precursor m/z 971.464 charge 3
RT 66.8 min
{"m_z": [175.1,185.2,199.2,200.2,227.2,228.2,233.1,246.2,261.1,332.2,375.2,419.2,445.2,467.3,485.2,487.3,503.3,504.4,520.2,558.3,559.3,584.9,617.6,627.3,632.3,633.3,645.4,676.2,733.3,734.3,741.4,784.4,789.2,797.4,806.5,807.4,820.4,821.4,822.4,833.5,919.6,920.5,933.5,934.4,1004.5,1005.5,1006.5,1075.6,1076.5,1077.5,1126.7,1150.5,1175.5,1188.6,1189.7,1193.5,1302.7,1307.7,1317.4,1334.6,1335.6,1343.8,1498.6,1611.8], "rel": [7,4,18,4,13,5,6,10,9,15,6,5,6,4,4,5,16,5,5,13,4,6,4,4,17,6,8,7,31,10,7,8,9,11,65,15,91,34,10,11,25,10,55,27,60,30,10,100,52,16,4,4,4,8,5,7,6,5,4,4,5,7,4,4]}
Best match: ILPYASTSSEGSNSTDNIAALSTEQEAR (secure, 99%)
Modified residues: none
Calculated monoisotopic mass: 2911.3683 Da
Share of listed intensity explained: 73%
Bonds covered: 19 of 27
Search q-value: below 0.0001
Source protein: NHS-like protein 2 (Nhsl2, B1AXH1)
Position in protein: 522-549
Organism: Mus musculus
Neutral mass: 2911.370 Da
Stretches of unproven order: P3-Y4, T7-S8, S9-S12, S14-D16
Annotation: 1075.6 [y10], 820.4 [y7], 1004.5 [y9], 933.5 [y8], 1076.5 [y10 isotope], 821.4 [y7 isotope], 733.3 [y6], 1005.5 [y9 isotope], 934.4 [y8 isotope], 919.6 [b18²⁺], 199.2 [a2], 632.3 [y5], 503.3 [y4], 227.2 [b2], 558.3 [b5], 833.5 [b8], 246.2 [y2], 734.3 [y6 isotope], 1188.6 [y11], 645.4 [b6], 1193.5 [b12], 175.1 [y1], 1343.8 [y26²⁺], 375.2 [y3], 1302.7 [y12], 633.3 [y5 isotope], 487.3 [b4], 1189.7 [y11 isotope], 1307.7 [b13], 504.4 [y4 isotope], 559.3 [b5 isotope], 1175.5 [b12-H2O], 627.3 [b6-H2O], 467.3 [y8²⁺], 485.2 [y4-H2O]

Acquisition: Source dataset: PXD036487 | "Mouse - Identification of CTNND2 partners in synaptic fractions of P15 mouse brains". In terms of species, the sample is from Mus musculus. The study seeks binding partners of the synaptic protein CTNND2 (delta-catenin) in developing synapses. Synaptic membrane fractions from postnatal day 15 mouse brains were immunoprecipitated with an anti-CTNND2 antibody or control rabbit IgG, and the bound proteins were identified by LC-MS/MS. Experimental condition: strain: Swiss; material: brain synaptic membrane fraction; time: postnatal day 15. Digest: trypsin. Fragmentation was carried out by HCD, with Orbitrap Fusion as the instrument. Fragment masses are of low resolution, good to about 0.5 m/z.